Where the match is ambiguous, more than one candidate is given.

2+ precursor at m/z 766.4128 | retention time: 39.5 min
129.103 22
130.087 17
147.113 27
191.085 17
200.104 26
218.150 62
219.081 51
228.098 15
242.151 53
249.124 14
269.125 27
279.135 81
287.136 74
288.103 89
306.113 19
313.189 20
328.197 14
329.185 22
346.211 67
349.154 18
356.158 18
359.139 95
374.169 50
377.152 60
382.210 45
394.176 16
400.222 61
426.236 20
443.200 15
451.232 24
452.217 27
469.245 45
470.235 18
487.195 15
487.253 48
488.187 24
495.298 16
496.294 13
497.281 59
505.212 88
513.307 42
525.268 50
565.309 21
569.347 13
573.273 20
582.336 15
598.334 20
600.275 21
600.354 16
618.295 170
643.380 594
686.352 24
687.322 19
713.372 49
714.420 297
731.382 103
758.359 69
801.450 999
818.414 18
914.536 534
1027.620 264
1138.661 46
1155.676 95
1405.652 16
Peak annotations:
y(1)-H2O: 129.10
y(1)-NH3: 130.09
y(1): 147.11
a(2): 191.09
internal AQ: 200.10
y(2): 218.15
b(2): 219.08
internal QL: 242.15
internal SAQ-H2O: 269.13
internal SAQ: 287.14
b(3)-H2O: 288.10
b(3): 306.11
internal AQL: 313.19
y(3)-H2O: 328.20
y(3)-NH3: 329.19
y(3): 346.21
a(4): 349.15
b(4)-H2O: 359.14
internal SSAQ: 374.17
b(4): 377.15
internal SAQL: 400.22
internal PSLQ: 426.24
b(5)-H2O: 487.20
b(5)-NH3: 488.19
b(5): 505.21
b(6): 618.30
y(6): 643.38
b(7)-H2O: 713.37
y(7): 714.42
b(7): 731.38
y(8): 801.45
b(8): 818.41
y(9): 914.54
y(10): 1027.62
y(11)-NH3: 1138.66
y(11): 1155.68
Interpretation: MSSAQLISAPSLQAK [very strong]
Mods: none
Chemical formula: C65H114N18O22S
Theoretical neutral mass: 1530.8076 Da
Error: +2.3 ppm
Intensity explained: 84%
Bond coverage: 11 of 14
From protein: Transcriptional enhancer factor TEF-4 (TEAD2, Q15562)
Location: 135-149
Species: Homo sapiens
Observed mass: 1530.811 Da
Order not fixed by the main ion series: M1-S2, P10-L12

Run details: The sample derives from Homo sapiens. Which fragmentation method? HCD.